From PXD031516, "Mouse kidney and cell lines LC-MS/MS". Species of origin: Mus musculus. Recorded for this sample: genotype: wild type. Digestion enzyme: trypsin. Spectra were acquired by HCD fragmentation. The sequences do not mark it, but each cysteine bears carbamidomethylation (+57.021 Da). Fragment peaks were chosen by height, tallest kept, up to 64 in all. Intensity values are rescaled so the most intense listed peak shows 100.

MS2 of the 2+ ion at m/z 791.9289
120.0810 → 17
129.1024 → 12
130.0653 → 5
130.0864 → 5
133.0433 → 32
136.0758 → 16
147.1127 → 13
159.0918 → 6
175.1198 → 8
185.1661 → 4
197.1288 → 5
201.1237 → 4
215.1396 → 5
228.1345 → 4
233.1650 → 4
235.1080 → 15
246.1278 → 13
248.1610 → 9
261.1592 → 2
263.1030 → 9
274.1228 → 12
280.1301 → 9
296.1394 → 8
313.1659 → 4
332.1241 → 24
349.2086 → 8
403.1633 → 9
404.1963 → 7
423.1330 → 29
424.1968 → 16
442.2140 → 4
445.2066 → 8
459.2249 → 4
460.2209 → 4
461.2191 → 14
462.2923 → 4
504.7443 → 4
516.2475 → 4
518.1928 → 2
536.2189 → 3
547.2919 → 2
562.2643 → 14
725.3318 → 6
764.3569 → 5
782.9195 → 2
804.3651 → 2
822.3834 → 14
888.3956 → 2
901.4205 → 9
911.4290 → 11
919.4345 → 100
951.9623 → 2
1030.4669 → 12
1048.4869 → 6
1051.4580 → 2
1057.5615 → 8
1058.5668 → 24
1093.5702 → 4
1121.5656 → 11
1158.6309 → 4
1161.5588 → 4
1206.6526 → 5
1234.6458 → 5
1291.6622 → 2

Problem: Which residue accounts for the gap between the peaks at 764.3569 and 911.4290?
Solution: The difference is 147.0721, which corresponds to phenylalanine (F), residue mass 147.0684.

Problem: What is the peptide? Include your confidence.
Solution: {"YSLRDEFPLLTTK": "99%"}

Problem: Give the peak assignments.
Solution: 147.1127 = y1; 248.1610 = y2; 349.2086 = y3; 462.2923 = y4; 764.3569 = b6; 911.4290 = b7; 504.7443 = b8++; 1121.5656 = b9; 1234.6458 = b10; 129.1024 = y1-H2O; 130.0864 = y1-NH3; 1093.5702 = a9; 1206.6526 = a10; 782.9195 = precursor-H2O++; 120.0810 = immonium F; 136.0758 = immonium Y

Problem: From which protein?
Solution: Thymidylate synthase (Tyms, P07607), residues 59 to 71.

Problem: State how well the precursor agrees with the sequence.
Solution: The m/z calculates to 791.9274, so the error is +1.9 ppm.

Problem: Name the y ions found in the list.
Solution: y1, y2, y3 and y4.